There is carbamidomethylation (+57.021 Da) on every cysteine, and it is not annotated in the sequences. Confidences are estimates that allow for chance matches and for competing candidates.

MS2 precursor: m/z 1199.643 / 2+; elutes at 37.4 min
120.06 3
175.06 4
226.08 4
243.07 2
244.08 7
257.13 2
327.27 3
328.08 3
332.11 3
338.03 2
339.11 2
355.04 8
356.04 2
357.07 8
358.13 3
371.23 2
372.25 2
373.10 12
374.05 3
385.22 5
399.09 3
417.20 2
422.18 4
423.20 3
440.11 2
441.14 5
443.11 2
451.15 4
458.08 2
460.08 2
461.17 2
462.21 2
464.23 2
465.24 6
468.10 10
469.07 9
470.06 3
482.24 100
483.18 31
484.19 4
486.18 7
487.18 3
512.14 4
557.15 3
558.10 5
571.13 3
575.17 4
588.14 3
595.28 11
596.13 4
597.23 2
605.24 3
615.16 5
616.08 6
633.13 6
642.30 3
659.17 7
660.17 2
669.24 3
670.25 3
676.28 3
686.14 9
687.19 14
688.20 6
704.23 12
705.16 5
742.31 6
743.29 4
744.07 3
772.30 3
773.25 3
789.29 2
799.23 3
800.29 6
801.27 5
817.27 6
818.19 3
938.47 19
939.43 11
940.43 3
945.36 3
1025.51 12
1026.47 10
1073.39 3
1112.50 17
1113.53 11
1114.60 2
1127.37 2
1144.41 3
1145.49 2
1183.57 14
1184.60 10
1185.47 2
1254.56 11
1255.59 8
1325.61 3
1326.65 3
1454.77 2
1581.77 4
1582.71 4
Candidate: ENELFAIQQAAASSPVFLPPLR
Match probability: 99%
Calculated mass: 2397.2692 Da; Share of listed intensity explained: 75%; Bonds covered: 18 of 21; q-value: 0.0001; Taxon: Drosophila melanogaster; Neutral mass: 2397.271 Da; Order not fixed by the main ion series: E1-N2, P15-V16, P20-L21
Identified fragments: 120.06 is Imm-F, 175.06 is y1, 226.08 is b2-H2O, 244.08 is b2, 355.04 is b3-H2O, 373.10 is b3, 374.05 is b3 13C, 385.22 is y3, 458.08 is a4, 464.23 is y4-H2O, 465.24 is y4-NH3, 468.10 is b4-H2O, 482.24 is y4, 483.18 is y4 13C, 486.18 is b4, 487.18 is b4 13C, 595.28 is y5, 596.13 is y5 13C, 605.24 is a5, 615.16 is b5-H2O, 616.08 is b5-NH3, 633.13 is b5, 676.28 is a6, 686.14 is b6-H2O, 687.19 is b6-NH3, 688.20 is b6-NH3 13C, 704.23 is b6, 705.16 is b6 13C, 742.31 is y6, 789.29 is a7, 799.23 is b7-H2O, 800.29 is b7-NH3, 817.27 is b7, 818.19 is b7 13C, 938.47 is y8, 939.43 is y8 13C, 945.36 is b8, 1025.51 is y9, 1026.47 is y9 13C, 1073.39 is b9, 1112.50 is y10, 1113.53 is y10 13C, 1127.37 is b10-NH3, 1144.41 is b10, 1145.49 is b10 13C, 1183.57 is y11, 1184.60 is y11 13C, 1254.56 is y12, 1255.59 is y12 13C, 1325.61 is y13, 1581.77 is y15, 1582.71 is y15 13C

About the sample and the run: Species listed for the study: Drosophila melanogaster and Homo sapiens. Conditions of this sample: strain: S2. Proteolysis was carried out with trypsin. Data were collected on Orbitrap Fusion. Fragments were measured at unit resolution, so match them within 0.5 m/z.